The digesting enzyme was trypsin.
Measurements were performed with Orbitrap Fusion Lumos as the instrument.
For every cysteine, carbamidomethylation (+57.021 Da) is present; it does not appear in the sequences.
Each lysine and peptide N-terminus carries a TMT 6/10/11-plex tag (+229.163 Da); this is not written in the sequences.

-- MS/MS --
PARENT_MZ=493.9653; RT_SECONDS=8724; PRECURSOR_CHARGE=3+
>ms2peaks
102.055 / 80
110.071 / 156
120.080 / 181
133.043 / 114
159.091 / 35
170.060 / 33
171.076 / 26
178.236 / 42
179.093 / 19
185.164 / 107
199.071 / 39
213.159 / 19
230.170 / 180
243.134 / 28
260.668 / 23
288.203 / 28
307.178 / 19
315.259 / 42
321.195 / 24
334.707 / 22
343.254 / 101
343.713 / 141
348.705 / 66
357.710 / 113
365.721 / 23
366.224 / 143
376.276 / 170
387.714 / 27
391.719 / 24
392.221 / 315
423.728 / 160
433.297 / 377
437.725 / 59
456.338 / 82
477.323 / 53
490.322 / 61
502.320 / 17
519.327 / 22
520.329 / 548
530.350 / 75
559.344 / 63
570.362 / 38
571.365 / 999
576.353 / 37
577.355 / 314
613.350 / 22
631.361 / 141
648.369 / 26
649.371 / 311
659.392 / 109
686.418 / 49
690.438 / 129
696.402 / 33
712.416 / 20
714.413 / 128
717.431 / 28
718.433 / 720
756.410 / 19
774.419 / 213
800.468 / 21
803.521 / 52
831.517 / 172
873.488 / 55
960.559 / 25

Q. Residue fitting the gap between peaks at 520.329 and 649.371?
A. The separation is 129.042, consistent with glutamate (E) at residue mass 129.043.

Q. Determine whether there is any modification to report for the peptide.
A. No.

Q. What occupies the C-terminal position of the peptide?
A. K = lysine.

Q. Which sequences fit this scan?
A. {"LIDFLESGK": 0.99}

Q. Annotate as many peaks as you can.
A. imm(E) (102.06), imm(F) (120.08), whole tag (230.17), internal LE (243.13), y3 2+ (260.67), a1 (315.26), b1 (343.25), y1 (376.28), y2 (433.30), b2 (456.34), y3-H2O (502.32), y3 (520.33), b3 (571.37), y4-H2O (631.36), y4 (649.37), a4 (690.44), b4 (718.43), a5 (803.52), b5 (831.52), b6 (960.56)

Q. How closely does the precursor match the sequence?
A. Against the calculated m/z of 493.9656, the error is -0.6 ppm.